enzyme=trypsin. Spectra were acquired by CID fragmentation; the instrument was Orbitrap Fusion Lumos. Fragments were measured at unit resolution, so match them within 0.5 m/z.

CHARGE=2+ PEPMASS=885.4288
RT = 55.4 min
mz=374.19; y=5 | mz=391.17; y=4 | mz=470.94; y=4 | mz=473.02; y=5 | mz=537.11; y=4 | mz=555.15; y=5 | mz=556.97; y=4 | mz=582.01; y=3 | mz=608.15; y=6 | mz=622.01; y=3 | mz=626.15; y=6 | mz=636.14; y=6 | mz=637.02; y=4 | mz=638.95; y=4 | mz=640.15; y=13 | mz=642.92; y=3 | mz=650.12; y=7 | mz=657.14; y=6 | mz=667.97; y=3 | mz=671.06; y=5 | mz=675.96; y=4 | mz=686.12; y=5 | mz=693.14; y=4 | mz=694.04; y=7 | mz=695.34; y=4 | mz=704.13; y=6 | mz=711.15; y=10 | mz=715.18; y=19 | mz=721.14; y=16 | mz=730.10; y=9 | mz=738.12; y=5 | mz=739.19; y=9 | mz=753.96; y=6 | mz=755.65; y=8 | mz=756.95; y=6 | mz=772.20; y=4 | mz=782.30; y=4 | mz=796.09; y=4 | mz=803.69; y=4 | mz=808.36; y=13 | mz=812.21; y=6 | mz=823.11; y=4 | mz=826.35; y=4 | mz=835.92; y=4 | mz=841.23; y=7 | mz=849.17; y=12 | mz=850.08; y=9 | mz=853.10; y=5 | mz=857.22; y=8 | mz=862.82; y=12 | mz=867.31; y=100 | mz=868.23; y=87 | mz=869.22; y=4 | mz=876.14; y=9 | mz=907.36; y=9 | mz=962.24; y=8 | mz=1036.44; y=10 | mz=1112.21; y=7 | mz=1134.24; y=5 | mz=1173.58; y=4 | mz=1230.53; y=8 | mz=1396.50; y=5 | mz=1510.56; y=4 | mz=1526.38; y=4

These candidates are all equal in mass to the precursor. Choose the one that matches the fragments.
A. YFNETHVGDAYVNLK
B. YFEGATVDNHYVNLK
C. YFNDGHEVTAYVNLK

C - YFNDGHEVTAYVNLK. b and y ions matched to peaks: 10 for A, 11 for B and 16 for C.

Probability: 99%
Peaks accounted for:
374.19	y3
636.14	y5
640.15	b11-H2O(2+)
730.10	y13(2+)
755.65	b13(2+)
808.36	y7
876.14	parent-H2O(2+)
907.36	y8
962.24	b8
1036.44	y9
1134.24	b10
1173.58	y10
1230.53	y11
1396.50	b12
1510.56	b13